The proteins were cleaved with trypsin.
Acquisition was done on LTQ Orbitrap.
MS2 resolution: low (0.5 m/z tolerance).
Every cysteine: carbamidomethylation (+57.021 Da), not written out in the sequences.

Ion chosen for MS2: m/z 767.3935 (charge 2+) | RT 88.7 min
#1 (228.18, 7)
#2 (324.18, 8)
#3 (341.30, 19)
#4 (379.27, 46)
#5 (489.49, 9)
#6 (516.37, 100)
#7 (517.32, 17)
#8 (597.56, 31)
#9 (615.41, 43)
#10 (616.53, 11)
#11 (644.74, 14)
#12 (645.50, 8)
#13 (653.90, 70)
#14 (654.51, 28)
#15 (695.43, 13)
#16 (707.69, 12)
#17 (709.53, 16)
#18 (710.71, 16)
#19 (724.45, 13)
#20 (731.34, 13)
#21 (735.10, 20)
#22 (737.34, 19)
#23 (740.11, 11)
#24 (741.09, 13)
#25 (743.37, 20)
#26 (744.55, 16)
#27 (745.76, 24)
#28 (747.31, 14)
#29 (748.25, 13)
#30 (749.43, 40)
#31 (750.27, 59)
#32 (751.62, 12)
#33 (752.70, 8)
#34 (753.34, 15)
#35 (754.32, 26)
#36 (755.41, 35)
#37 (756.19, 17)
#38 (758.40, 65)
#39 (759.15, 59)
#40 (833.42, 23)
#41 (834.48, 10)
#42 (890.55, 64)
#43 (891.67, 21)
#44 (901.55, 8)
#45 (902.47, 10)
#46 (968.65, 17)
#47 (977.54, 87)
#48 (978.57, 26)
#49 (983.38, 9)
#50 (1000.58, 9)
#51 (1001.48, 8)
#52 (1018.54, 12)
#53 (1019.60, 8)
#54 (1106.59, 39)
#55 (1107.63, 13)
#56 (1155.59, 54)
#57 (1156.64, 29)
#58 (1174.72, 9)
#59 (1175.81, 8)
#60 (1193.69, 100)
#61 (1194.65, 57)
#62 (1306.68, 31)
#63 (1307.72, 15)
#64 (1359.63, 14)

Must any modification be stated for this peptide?
None.

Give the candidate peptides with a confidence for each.
NLLSESGAFVHGFR, confident

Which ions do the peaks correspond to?
b2	228.18
b3-NH3	324.18
b3	341.30
y3	379.27
y9^2+	489.49
y4	516.37
y4 isotope	517.32
y11^2+	597.56
y5	615.41
y5 isotope	616.53
y12^2+	653.90
y13^2+	710.71
b8-NH3	755.41
precursor-H2O^2+	758.40
y7	833.42
y7 isotope	834.48
y8	890.55
y8 isotope	891.67
b9-H2O	901.55
b9-NH3	902.47
y9	977.54
y9 isotope	978.57
b10-H2O	1000.58
b10	1018.54
b10 isotope	1019.60
y10	1106.59
y10 isotope	1107.63
b11	1155.59
b11 isotope	1156.64
y11	1193.69
y11 isotope	1194.65
y12	1306.68
y12 isotope	1307.72
b13	1359.63

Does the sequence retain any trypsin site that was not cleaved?
None present.

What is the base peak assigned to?
m/z 516.37 is labelled y4, which refers to the last 4 residues (HGFR), charge 1+.

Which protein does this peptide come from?
Inositol monophosphatase 2 (INM2, Q05533), residues 189 to 202.

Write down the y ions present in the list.
y3, y4, y5, y7, y8, y9, y10, y11, y12 and y13.